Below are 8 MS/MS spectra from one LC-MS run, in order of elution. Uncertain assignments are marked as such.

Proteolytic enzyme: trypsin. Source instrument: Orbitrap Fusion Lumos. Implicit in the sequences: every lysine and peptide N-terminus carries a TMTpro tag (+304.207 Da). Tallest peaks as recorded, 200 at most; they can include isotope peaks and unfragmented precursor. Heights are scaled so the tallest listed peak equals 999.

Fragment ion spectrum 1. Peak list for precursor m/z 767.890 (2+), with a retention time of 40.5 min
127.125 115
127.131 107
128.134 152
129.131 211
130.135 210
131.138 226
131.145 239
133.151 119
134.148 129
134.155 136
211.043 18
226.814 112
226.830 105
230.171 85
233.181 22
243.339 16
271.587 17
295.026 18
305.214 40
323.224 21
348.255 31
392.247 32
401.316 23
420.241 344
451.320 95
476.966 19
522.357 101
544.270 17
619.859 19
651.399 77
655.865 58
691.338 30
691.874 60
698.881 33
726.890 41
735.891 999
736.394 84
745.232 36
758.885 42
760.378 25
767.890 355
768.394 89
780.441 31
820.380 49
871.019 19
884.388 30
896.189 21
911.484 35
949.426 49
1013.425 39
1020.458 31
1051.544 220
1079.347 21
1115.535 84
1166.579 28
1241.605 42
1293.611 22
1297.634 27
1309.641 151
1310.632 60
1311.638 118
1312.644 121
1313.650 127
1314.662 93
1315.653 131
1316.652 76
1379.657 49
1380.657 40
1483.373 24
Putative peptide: N[Deamidated]GM[Oxidation]MEEAK
Estimated confidence: very likely
Close rivals: N[Deamidated]GMM[Oxidation]EEAK [long shot]
The peaks do not settle the modification site.
Marked peaks, taking the likeliest candidate: 127.125 -> reporter ion; 127.131 -> reporter ion; 128.134 -> reporter ion; 129.131 -> reporter ion; 130.135 -> reporter ion; 131.138 -> reporter ion; 131.145 -> reporter ion; 133.151 -> reporter ion; 134.148 -> reporter ion; 134.155 -> reporter ion; 305.214 -> cleaved tag; 392.247 -> a1; 420.241 -> b1; 451.320 -> y1; 522.357 -> y2; 651.399 -> y3; 691.338 -> b4-CH4SO; 735.891 -> prec-CH4SO++; 736.394 -> prec-CH4SO++ isotope; 758.885 -> prec-H2O++; 767.890 -> prec++; 768.394 -> prec++ isotope; 780.441 -> y4; 820.380 -> b5-CH4SO; 884.388 -> b5; 911.484 -> y5; 949.426 -> b6-CH4SO; 1013.425 -> b6; 1020.458 -> b7-CH4SO; 1051.544 -> y7-CH4SO; 1115.535 -> y7

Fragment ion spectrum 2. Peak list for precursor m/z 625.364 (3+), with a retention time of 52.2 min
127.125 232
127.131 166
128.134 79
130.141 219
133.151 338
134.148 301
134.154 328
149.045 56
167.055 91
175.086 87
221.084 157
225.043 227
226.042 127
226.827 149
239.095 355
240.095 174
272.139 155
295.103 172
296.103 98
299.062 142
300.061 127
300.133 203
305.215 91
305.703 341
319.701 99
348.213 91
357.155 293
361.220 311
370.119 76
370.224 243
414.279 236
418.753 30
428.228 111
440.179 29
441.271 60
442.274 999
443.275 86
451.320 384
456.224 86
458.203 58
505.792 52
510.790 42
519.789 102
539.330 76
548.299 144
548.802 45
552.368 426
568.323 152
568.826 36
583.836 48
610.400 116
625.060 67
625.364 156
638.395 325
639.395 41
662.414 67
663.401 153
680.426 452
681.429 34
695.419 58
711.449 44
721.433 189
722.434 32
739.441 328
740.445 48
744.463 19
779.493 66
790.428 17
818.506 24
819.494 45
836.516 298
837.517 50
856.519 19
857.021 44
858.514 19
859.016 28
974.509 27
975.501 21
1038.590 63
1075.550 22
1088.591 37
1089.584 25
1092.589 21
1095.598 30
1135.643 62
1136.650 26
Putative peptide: HPVTPW[Oxidation]GVQTK
Estimated confidence: very likely
Marked peaks: 127.125 -> reporter ion; 127.131 -> reporter ion; 128.134 -> reporter ion; 130.141 -> reporter ion; 133.151 -> reporter ion; 134.148 -> reporter ion; 134.154 -> reporter ion; 272.139 -> int PW[Oxidation]-CO; 300.133 -> int PW[Oxidation]; 305.215 -> cleaved tag; 319.701 -> b3++; 357.155 -> int PW[Oxidation]G; 361.220 -> b4-H2O++; 370.224 -> b4++; 414.279 -> a1; 418.753 -> b5++; 442.274 -> b1; 443.275 -> b1 isotope; 451.320 -> y1; 456.224 -> int PW[Oxidation]GV; 458.203 -> int TPW[Oxidation]G; 519.789 -> b6++; 539.330 -> b2; 548.299 -> b7++; 548.802 -> b7++ isotope; 552.368 -> y2; 568.323 -> y7++; 568.826 -> y7++ isotope; 610.400 -> a3; 625.364 -> prec+++; 638.395 -> b3; 639.395 -> b3 isotope; 662.414 -> y3-H2O; 663.401 -> y3-NH3; 680.426 -> y3; 681.429 -> y3 isotope; 711.449 -> a4; 721.433 -> b4-H2O; 722.434 -> b4-H2O isotope; 739.441 -> b4; 740.445 -> b4 isotope; 779.493 -> y4; 818.506 -> y5-H2O; 819.494 -> y5-NH3; 836.516 -> y5; 837.517 -> y5 isotope; 1038.590 -> y6; 1095.598 -> b7; 1135.643 -> y7; 1136.650 -> y7 isotope

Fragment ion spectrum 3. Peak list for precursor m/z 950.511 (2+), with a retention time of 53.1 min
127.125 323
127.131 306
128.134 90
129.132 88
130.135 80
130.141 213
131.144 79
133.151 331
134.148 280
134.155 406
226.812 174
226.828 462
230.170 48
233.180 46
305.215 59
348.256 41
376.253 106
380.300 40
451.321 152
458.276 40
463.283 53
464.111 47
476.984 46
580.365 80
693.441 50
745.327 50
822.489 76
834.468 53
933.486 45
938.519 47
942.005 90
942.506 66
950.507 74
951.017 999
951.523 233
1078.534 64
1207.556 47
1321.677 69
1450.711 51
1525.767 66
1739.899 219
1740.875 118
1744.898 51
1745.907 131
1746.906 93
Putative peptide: ASSGLNEDEIQ[Deamidated]K
Estimated confidence: near certain
Marked peaks: 127.125 -> reporter ion; 127.131 -> reporter ion; 128.134 -> reporter ion; 129.132 -> reporter ion; 130.135 -> reporter ion; 130.141 -> reporter ion; 131.144 -> reporter ion; 133.151 -> reporter ion; 134.148 -> reporter ion; 134.155 -> reporter ion; 305.215 -> cleaved tag; 348.256 -> a1; 376.253 -> b1; 451.321 -> y1; 463.283 -> b2; 580.365 -> y2; 693.441 -> y3; 822.489 -> y4; 834.468 -> b6; 942.005 -> prec-NH3++; 942.506 -> prec-NH3++ isotope; 950.507 -> prec++; 1078.534 -> b8; 1207.556 -> b9

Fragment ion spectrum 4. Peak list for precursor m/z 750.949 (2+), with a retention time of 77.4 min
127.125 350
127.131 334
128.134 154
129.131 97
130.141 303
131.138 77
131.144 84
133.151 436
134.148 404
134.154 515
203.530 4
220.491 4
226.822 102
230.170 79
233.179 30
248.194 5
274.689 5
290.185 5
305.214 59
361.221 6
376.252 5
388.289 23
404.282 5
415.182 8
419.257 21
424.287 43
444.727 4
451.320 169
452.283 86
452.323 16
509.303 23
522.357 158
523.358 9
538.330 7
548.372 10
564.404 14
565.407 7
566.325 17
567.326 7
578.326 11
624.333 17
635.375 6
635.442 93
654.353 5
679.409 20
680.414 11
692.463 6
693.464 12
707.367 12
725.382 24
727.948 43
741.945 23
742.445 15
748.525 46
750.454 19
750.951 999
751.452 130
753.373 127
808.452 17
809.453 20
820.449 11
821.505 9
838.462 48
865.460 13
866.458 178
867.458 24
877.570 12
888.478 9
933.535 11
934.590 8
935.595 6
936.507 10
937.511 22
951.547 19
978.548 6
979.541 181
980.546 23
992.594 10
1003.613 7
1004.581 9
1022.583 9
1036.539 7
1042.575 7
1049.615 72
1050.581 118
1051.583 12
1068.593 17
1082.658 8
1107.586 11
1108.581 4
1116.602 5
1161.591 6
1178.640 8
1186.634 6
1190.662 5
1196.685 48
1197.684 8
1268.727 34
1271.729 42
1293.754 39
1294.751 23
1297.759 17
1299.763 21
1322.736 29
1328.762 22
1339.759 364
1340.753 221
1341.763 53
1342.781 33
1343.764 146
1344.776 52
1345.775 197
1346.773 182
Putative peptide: FGS[Formyl]ELLAK
Estimated confidence: very likely
Marked peaks: 127.125 -> reporter ion; 127.131 -> reporter ion; 128.134 -> reporter ion; 129.131 -> reporter ion; 130.141 -> reporter ion; 131.138 -> reporter ion; 131.144 -> reporter ion; 133.151 -> reporter ion; 134.148 -> reporter ion; 134.154 -> reporter ion; 305.214 -> cleaved tag; 415.182 -> int GS[Formyl]EL; 424.287 -> a1; 451.320 -> y1; 452.283 -> b1; 452.323 -> y1 isotope; 509.303 -> b2; 522.357 -> y2; 523.358 -> y2 isotope; 624.333 -> b3; 635.442 -> y3; 725.382 -> a4; 741.945 -> prec-H2O++; 742.445 -> prec-H2O++ isotope; 748.525 -> y4; 750.951 -> prec++; 751.452 -> prec++ isotope; 753.373 -> b4; 838.462 -> a5; 866.458 -> b5; 867.458 -> b5 isotope; 877.570 -> y5; 951.547 -> a6; 979.541 -> b6; 980.546 -> b6 isotope; 992.594 -> y6; 1022.583 -> a7; 1049.615 -> y7; 1050.581 -> b7; 1051.583 -> b7 isotope

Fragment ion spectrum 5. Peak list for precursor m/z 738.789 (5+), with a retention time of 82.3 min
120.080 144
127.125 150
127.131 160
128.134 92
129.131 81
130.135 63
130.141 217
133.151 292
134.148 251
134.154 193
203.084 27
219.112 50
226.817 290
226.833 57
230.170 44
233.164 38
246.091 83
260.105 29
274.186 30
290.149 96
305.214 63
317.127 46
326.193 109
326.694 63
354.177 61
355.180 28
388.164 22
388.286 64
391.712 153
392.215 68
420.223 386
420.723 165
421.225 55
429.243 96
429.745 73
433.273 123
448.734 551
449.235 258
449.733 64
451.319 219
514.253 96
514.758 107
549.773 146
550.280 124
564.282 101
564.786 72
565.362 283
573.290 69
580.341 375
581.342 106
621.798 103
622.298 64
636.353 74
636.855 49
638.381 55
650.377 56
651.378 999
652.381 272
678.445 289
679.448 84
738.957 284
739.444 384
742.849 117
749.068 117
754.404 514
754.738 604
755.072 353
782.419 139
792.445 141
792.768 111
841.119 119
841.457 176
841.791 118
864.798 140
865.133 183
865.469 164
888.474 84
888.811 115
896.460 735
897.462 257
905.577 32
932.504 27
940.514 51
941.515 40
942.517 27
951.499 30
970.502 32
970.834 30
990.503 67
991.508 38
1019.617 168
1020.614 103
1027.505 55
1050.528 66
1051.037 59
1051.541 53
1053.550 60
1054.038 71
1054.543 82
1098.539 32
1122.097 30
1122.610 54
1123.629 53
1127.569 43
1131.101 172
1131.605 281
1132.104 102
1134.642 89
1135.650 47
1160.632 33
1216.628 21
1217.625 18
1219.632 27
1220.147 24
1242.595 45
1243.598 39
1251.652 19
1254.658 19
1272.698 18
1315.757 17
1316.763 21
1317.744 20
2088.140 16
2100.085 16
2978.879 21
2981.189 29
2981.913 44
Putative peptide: GAFAMGGMAAFIPSKDEEHN[Deamidated]NQVLNK
Estimated confidence: very likely
Marked peaks: 120.080 -> F immonium; 127.125 -> reporter ion; 127.131 -> reporter ion; 128.134 -> reporter ion; 129.131 -> reporter ion; 130.135 -> reporter ion; 130.141 -> reporter ion; 133.151 -> reporter ion; 134.148 -> reporter ion; 134.154 -> reporter ion; 203.084 -> int AM; 219.112 -> int AF; 246.091 -> int MGG; 260.105 -> int AMG; 290.149 -> int AFA; 305.214 -> cleaved tag; 317.127 -> int AMGG; 433.273 -> b2; 451.319 -> y1; 565.362 -> y2; 580.341 -> b3; 581.342 -> b3 isotope; 636.353 -> y8++; 636.855 -> y8++ isotope; 651.378 -> b4; 652.381 -> b4 isotope; 678.445 -> y3; 679.448 -> y3 isotope; 754.404 -> y14+++; 754.738 -> y14+++ isotope; 755.072 -> y14+++ 2nd isotope; 782.419 -> b5; 841.119 -> y16+++; 841.457 -> y16+++ isotope; 841.791 -> y16+++ 2nd isotope; 864.798 -> y17+++; 865.133 -> y17+++ isotope; 865.469 -> y17+++ 2nd isotope; 888.474 -> y18+++; 888.811 -> y18+++ isotope; 896.460 -> b7; 897.462 -> b7 isotope; 905.577 -> y5; 990.503 -> int PSKDEE; 991.508 -> int PSKDEE isotope; 1019.617 -> y6; 1020.614 -> y6 isotope; 1027.505 -> b8; 1098.539 -> b9; 1122.097 -> y14-H2O++; 1131.101 -> y14++; 1131.605 -> y14++ isotope; 1132.104 -> y14++ 2nd isotope; 1134.642 -> y7; 1135.650 -> y7 isotope

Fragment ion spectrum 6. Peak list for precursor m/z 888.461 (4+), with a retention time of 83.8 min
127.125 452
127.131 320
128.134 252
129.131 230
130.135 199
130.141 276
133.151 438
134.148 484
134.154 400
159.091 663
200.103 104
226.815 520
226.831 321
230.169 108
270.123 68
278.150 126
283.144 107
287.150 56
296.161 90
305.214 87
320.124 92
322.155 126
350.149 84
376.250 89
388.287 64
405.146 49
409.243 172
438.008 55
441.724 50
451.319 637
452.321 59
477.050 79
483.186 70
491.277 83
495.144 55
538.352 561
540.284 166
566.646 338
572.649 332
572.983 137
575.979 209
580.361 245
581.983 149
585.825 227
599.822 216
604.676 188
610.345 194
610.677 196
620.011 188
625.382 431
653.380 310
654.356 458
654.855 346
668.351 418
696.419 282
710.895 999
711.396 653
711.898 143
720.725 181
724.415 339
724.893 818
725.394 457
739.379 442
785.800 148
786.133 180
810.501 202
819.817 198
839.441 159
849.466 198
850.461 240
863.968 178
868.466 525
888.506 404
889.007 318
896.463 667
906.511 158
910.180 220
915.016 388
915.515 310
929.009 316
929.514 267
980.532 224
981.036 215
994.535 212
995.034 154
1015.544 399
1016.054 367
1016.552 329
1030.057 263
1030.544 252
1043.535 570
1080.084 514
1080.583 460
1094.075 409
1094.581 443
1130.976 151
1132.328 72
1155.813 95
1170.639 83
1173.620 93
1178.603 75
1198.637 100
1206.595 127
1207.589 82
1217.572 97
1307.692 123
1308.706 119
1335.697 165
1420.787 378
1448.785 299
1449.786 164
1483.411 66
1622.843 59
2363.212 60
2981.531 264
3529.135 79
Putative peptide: ATGDIATVHHLPPTLMAQWYFGDAS[Formyl]SK
Estimated confidence: toss-up
Close rivals: AT[Formyl]GDIATVHHLPPTLMAQWYFGDASSK [long shot]; ATGDIAT[Formyl]VHHLPPTLMAQWYFGDASSK [long shot]; ATGDIATVHHLPPT[Formyl]LMAQWYFGDASSK [long shot]
The peaks do not settle the modification site.
Marked peaks, taking the likeliest candidate: 127.125 -> reporter ion; 127.131 -> reporter ion; 128.134 -> reporter ion; 129.131 -> reporter ion; 130.135 -> reporter ion; 130.141 -> reporter ion; 133.151 -> reporter ion; 134.148 -> reporter ion; 134.154 -> reporter ion; 159.091 -> W immonium; 200.103 -> int AQ; 278.150 -> int PPT-H2O; 296.161 -> int PPT; 305.214 -> cleaved tag; 320.124 -> int FGD; 322.155 -> int WY-CO; 350.149 -> int WY; 376.250 -> b1; 409.243 -> int LPPT; 451.319 -> y1; 452.321 -> y1 isotope; 483.186 -> int YFGD; 538.352 -> y2; 540.284 -> int PPTLM; 572.649 -> b14+++; 572.983 -> b14+++ isotope; 585.825 -> b9++; 610.345 -> b15+++; 610.677 -> b15+++ isotope; 653.380 -> y3; 654.356 -> b10++; 654.855 -> b10++ isotope; 710.895 -> b11++; 711.396 -> b11++ isotope; 711.898 -> b11++ 2nd isotope; 724.415 -> y4; 839.441 -> y5; 849.466 -> b14-H2O++; 896.463 -> y6; 915.016 -> b15++; 915.515 -> b15++ isotope; 980.532 -> b16++; 981.036 -> b16++ isotope; 1043.535 -> y7; 1080.084 -> b18++; 1080.583 -> b18++ isotope; 1170.639 -> b9; 1206.595 -> y8; 1207.589 -> y8 isotope; 1307.692 -> b10; 1308.706 -> b10 isotope; 1420.787 -> b11

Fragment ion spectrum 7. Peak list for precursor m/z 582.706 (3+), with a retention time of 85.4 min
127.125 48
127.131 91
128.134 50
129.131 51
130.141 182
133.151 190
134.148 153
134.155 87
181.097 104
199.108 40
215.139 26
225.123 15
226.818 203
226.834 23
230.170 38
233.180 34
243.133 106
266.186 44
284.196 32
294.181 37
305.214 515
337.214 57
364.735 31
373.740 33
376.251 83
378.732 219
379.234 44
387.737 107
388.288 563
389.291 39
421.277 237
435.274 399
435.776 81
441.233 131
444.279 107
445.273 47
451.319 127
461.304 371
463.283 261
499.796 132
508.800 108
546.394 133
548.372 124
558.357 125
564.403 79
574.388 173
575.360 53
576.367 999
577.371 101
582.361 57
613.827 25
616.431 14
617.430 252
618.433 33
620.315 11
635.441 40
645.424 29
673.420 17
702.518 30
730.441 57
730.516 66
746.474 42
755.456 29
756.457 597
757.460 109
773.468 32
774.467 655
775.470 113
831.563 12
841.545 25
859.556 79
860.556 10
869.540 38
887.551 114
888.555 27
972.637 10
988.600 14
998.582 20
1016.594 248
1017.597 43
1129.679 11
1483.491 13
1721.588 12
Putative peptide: unknown

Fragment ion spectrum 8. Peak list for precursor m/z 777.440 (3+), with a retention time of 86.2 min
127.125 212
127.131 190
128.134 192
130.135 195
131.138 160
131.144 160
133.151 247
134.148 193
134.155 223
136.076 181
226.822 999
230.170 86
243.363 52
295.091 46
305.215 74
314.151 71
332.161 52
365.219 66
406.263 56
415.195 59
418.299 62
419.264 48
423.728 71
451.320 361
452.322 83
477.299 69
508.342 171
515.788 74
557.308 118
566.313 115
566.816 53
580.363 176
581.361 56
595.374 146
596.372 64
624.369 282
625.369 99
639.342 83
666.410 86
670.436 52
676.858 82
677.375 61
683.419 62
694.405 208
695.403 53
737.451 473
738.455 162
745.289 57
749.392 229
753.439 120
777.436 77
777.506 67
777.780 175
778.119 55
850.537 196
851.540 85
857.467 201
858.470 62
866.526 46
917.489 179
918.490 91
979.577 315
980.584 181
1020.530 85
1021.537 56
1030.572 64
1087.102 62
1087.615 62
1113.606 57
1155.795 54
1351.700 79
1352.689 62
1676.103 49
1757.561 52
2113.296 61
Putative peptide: TES[Formyl]VPAITYGLLSASGK
Estimated confidence: very likely
Marked peaks: 127.125 -> reporter ion; 127.131 -> reporter ion; 128.134 -> reporter ion; 130.135 -> reporter ion; 131.138 -> reporter ion; 131.144 -> reporter ion; 133.151 -> reporter ion; 134.148 -> reporter ion; 134.155 -> reporter ion; 136.076 -> Y immonium; 305.215 -> cleaved tag; 406.263 -> b1; 451.320 -> y1; 452.322 -> y1 isotope; 508.342 -> y2; 595.374 -> y3; 666.410 -> y4; 753.439 -> y5; 777.436 -> prec+++; 866.526 -> y6; 917.489 -> b6; 918.490 -> b6 isotope; 1030.572 -> b7; 1113.606 -> b8-H2O; 1351.700 -> b10